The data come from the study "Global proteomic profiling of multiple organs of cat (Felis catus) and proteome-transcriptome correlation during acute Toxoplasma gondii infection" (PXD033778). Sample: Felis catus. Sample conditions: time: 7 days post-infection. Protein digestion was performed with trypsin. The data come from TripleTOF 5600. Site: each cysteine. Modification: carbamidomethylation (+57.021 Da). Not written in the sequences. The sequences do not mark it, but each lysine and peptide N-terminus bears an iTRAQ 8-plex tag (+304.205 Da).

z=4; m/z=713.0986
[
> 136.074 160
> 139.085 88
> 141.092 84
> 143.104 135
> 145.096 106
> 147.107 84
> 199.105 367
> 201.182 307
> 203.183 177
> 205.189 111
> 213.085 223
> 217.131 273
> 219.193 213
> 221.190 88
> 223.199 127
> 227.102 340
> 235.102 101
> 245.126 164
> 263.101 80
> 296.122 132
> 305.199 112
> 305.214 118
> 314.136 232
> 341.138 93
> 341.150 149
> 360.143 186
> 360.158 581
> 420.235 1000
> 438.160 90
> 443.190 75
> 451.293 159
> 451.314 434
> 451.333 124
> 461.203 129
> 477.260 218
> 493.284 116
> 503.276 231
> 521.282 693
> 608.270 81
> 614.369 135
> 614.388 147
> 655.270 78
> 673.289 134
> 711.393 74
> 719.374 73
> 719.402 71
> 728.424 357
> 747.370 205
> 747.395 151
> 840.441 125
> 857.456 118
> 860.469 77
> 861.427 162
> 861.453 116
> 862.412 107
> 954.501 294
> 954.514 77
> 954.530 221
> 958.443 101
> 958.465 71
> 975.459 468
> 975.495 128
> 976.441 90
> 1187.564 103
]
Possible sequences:
#1 DTPENNPDTPFDFTPENYK (high)
Calculated monoisotopic mass: 2848.3653 Da
Error: +0.0 ppm
Intensity explained: 40%
Bonds covered: 11 of 18
Species: Felis catus
Precursor neutral mass: 2848.365 Da
Ion assignments: 136.074 is immonium Y; 420.235 is b1; 451.314 is y1; 461.203 is internal-DTPF; 493.284 is a2; 503.276 is b2-H2O; 521.282 is b2; 608.270 is internal-PFDFT; 614.388 is y2; 711.393 is y3-NH3; 728.424 is y3; 747.395 is b4; 840.441 is y4-NH3; 857.456 is y4; 861.427 is b5; 954.514 is y5; 958.443 is b6-NH3; 975.459 is b6; 1187.564 is b8